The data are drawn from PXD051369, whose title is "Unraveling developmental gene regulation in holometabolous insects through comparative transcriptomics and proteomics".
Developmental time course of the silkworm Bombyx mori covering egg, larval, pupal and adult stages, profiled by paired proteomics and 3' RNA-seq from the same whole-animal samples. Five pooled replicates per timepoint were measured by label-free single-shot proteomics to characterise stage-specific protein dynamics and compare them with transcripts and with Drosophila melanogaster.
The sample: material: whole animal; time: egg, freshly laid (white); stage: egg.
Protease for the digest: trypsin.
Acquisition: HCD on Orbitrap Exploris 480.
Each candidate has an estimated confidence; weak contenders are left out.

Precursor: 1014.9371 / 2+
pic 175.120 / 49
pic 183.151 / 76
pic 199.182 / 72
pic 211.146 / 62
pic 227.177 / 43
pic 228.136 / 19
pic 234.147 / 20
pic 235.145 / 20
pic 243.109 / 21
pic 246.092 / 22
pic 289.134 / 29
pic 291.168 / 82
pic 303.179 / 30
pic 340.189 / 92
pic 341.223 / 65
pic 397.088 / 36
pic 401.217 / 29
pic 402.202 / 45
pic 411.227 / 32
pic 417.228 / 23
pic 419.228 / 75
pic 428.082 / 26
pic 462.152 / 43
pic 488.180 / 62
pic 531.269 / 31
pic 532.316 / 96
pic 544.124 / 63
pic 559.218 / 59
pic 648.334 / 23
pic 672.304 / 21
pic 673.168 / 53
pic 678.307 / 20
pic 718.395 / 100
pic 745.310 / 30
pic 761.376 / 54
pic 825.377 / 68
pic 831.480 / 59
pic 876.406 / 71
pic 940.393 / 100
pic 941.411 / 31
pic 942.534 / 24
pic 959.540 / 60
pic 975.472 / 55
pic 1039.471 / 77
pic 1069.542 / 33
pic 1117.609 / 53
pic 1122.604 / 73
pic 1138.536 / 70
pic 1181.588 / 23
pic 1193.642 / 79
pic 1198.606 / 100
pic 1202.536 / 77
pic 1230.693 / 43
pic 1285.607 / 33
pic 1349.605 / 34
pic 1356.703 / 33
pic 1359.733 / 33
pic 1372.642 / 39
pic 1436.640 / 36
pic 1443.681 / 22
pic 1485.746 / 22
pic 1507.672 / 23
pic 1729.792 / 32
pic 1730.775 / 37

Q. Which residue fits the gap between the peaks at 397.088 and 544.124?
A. The spacing comes out at 147.036. That corresponds to methionine (M) with oxidation, residue mass 147.035.

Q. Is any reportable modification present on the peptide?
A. Yes. What should be reported: trioxidation on C3 and oxidation on M4.

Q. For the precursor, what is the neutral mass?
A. A neutral mass of 2027.860 Da follows from (m/z − 1.00728) × 2.

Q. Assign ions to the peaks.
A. 234.15 y2 | 246.09 b2 | 291.17 y3 | 397.09 b3 | 401.22 y4-H2O | 402.20 y4-NH3 | 419.23 y4 | 428.08 internal-C[Trioxidation]M[Oxidation]E | 532.32 y5 | 544.12 b4 | 673.17 b5 | 718.40 y6 | 831.48 y7 | 959.54 y8 | 1122.60 y9 | 1193.64 y10 | 1356.70 y11 | 1485.75 y12

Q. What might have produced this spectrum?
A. MNC[Trioxidation]M[Oxidation]EYAYQLWLQGSK
Posterior probability: 90%

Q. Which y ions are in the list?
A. y2, y3, y4, y5, y6, y7, y8, y9, y10, y11 and y12.

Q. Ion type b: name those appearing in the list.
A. b2, b3, b4 and b5.

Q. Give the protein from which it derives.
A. Low molecular mass lipoprotein 3 (LP3, Q00802), residues 72 to 87; it is shared, with other genes numbering 8.